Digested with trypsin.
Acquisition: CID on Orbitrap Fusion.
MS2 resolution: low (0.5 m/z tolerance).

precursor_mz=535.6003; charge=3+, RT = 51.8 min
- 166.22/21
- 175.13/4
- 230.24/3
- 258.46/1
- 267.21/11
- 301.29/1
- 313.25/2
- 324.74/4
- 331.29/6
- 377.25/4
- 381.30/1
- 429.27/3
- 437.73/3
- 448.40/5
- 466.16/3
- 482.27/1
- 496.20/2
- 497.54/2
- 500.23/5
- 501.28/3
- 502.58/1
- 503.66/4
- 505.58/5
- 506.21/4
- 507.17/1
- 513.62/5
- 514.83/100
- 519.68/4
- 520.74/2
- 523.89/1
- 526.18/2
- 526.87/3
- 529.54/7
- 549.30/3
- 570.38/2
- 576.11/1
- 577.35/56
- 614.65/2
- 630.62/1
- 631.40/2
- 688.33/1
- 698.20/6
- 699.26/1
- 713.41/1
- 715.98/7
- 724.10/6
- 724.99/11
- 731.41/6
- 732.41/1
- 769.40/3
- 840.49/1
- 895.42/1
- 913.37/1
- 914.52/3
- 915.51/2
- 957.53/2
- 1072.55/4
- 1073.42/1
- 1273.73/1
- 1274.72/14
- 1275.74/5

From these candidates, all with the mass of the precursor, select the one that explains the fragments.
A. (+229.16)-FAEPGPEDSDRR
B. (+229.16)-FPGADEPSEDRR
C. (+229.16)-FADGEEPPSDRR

Option A: (+229.16)-FAEPGPEDSDRR.

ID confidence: almost certain
Peaks accounted for: 175.13 -> y1 +R; 331.29 -> y2 +R; 166.22 -> y2++; 267.21 -> y4++ +SD; 324.74 -> y5++ +D; 437.73 -> y7++ +PE; 466.16 -> y8++ +G; 514.83 -> y9++ +P; 377.25 -> b1 +(+229.16)-F; 448.40 -> b2 +A; 577.35 -> b3 +E; 731.41 -> b5 +PG; 957.53 -> b7 +PE; 1072.55 -> b8 +D; 1274.72 -> b10 +SD; 715.98 -> b11++ +R; 631.40 -> y5-NH3; 914.52 -> y8-NH3; 549.30 -> a3; 732.41 -> b5 isotope; 915.51 -> y8-NH3 isotope; 1073.42 -> b8 isotope; 1275.74 -> b10 isotope